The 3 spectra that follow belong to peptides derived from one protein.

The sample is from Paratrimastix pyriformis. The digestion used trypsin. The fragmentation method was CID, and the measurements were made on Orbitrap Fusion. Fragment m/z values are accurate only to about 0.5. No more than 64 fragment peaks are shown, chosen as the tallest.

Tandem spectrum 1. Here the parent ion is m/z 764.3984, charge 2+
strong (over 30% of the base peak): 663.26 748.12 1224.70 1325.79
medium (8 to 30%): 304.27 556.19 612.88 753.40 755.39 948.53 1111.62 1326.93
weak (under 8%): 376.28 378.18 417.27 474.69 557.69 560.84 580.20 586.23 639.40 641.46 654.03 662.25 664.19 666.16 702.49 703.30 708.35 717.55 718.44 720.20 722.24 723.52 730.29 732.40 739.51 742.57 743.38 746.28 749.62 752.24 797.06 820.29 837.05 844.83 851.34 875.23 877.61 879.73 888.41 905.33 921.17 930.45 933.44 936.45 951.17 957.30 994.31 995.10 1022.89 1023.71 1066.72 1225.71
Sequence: [TMT6plex]-NELYAQYITPS
Match probability: 99%
Peak assignments:
  1325.79 b9
  1224.70 b8
  304.27 y3
  755.39 parent-H2O^2
  948.53 b6
  1111.62 b7
  1326.93 b9+i
  749.62 b4
  580.20 y5
  732.40 b4-NH3
  1225.71 b8+i
  708.35 y6
  930.45 b6-H2O
  417.27 y4

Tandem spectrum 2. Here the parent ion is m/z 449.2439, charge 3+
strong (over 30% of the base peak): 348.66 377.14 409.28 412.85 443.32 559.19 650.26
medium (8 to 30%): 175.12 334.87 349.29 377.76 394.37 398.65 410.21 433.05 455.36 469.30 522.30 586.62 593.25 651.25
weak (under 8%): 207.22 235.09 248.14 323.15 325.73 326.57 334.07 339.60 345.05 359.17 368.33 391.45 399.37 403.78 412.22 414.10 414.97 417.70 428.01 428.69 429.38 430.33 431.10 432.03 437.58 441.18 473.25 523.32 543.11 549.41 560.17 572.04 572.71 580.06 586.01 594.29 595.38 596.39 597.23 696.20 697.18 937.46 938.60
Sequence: [TMT6plex]-EAEHGAIPHR
Match probability: 99%
Peak assignments:
  412.85 b6^2
  409.28 y3
  377.14 b5^2
  348.66 b4^2
  650.26 y6
  559.19 b3
  443.32 parent-H2O^3
  469.30 b7^2
  522.30 y4
  410.21 y3+i
  593.25 y5
  651.25 y6+i
  394.37 y7^2
  586.62 b9^2
  175.12 y1
  560.17 b3+i
  594.29 y5+i
  359.17 b1
  937.46 b7
  523.32 y4+i
  696.20 b4
  412.22 b2-H2O
  325.73 y6^2
  938.60 b7+i
  697.18 b4+i

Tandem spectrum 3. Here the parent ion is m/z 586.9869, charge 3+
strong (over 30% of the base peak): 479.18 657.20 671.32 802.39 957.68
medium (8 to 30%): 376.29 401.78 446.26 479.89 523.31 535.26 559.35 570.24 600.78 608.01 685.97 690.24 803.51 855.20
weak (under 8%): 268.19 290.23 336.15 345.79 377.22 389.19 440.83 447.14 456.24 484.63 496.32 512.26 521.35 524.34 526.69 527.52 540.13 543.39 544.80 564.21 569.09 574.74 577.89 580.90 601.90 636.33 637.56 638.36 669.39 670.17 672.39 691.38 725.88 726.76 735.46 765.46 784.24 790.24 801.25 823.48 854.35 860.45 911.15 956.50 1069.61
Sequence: [TMT6plex]-AIEQMPGLMIGVDR
Match probability: 99%
Peak assignments:
  479.18 y9^2 or b7^2
  802.39 b5
  657.20 b10^2
  957.68 y9
  671.32 b4
  446.26 y4
  535.26 b8^2
  600.78 b9^2
  559.35 y5
  690.24 y6
  685.97 b11^2
  389.19 y3
  544.80 y10^2
  956.50 b7
  290.23 y2
  691.38 y6+i
  860.45 y8
  447.14 y4+i
  1069.61 b8
  543.39 b3

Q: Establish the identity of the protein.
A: Phospholipase B-like (PAPYR_2975, A0ABQ8UNI6).

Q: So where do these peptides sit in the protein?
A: NELYAQYITPS (298-308), AIEQMPGLMIGVDR (366-379), EAEHGAIPHR (522-531).

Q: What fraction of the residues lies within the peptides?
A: In residues: 35 of 619, or 6%.